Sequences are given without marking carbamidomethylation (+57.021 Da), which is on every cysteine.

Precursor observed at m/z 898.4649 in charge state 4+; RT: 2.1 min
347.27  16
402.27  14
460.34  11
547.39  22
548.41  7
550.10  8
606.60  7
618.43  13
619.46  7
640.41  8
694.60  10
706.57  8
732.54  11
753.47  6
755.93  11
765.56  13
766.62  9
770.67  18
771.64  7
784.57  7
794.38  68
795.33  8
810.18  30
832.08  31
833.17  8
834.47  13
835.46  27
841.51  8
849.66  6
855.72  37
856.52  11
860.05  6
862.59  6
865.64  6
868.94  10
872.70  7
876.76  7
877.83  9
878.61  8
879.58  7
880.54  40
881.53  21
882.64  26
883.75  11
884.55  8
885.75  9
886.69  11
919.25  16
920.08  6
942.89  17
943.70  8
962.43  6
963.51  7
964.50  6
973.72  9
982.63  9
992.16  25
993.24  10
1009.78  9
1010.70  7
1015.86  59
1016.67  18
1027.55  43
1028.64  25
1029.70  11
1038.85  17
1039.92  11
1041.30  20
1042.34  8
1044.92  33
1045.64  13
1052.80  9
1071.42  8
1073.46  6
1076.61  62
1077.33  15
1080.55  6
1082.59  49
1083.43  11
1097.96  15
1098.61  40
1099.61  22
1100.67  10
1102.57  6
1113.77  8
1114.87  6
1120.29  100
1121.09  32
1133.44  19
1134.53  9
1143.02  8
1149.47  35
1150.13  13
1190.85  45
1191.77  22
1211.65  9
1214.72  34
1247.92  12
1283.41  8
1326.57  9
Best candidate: KVDDHTVQFVLTRPEAPFLADLAM[Oxidation]DFASILSK (0.99)
PTMs: oxidation on M24; Formula: C163H256N40O49S; Calculated monoisotopic mass: 3589.8491 Da; Precursor mass error: -5.2 ppm; Intensity explained: 52%; Bonds covered: 14 of 31; Precursor neutral mass: 3589.830 Da
Identified fragments: y(3) at 347.27 | y(4) at 460.34 | y(5) at 547.39 | y(6) at 618.43 | y(7) at 765.56 | y(8) at 880.54 | y(9) at 1027.55 | y(10) at 1098.61 | y(10)++ at 550.10 | y(11)++ at 606.60 | y(12) at 1326.57 | b(16)++ at 919.25 | b(18)++ at 1041.30 | b(19)++ at 1097.96 | b(20)++ at 1133.44 | b(21)++ at 1190.85 | b(21)+++ at 794.38 | b(22)+++ at 832.08 | b(23)+++ at 855.72 | b(26)+++ at 992.16 | b(27)+++ at 1015.86 | b(28)+++ at 1044.92 | b(29)+++ at 1082.59 | b(30)+++ at 1120.29 | y(8)-H2O at 862.59 | y(10)-H2O at 1080.55 | y(14)++ or b(20)+++ at 755.93 | b(13)++ or y(21)+++ at 770.67 | y(11) or y(22)++ at 1211.65 | y(5) isotope at 548.41 | y(6) isotope at 619.46 | y(8) isotope at 881.53 | y(9) isotope at 1028.64 | y(10) isotope at 1099.61

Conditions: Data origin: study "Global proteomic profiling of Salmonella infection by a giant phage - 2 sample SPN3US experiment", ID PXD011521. The enzyme used for digestion was trypsin. For these measurements the instrument was LTQ Orbitrap Velos. Expect fragment mass errors of up to 0.5 m/z.